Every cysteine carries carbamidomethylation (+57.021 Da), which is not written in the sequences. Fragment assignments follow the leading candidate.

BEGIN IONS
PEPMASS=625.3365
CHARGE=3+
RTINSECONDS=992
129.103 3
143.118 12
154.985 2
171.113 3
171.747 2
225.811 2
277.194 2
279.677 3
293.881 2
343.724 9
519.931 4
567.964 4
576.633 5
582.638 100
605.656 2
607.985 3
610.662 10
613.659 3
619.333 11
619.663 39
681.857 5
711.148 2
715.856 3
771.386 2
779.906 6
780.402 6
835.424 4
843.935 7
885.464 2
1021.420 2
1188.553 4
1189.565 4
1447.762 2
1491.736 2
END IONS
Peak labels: 343.724 y6++, 681.857 y14++, 171.113 b2 +AV, 885.464 b10, 1188.553 b13 +STD, 129.103 y1-H2O, 779.906 y16-NH3++, 843.935 y17-NH3++, 143.118 a2, 619.333 p-H2O+++, 619.663 p-NH3+++, 780.402 y16-NH3++ isotope, 1189.565 b13 isotope
Possible sequences:
1. AVQGRGTTGGSTDRGRLGK (60%)
Observed mass: 1872.988 Da

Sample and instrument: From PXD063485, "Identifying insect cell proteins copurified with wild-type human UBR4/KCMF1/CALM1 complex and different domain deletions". The origin of the sample is Trichoplusia ni. Conditions of this sample: strain: High Five cells; material: purified recombinant human UBR4/KCMF1/CALM1 complex with copurified insect proteins; extract: HisTrap affinity and size-exclusion purification. Digested with trypsin. Mass spectrometer Orbitrap Exploris 480, fragmentation HCD.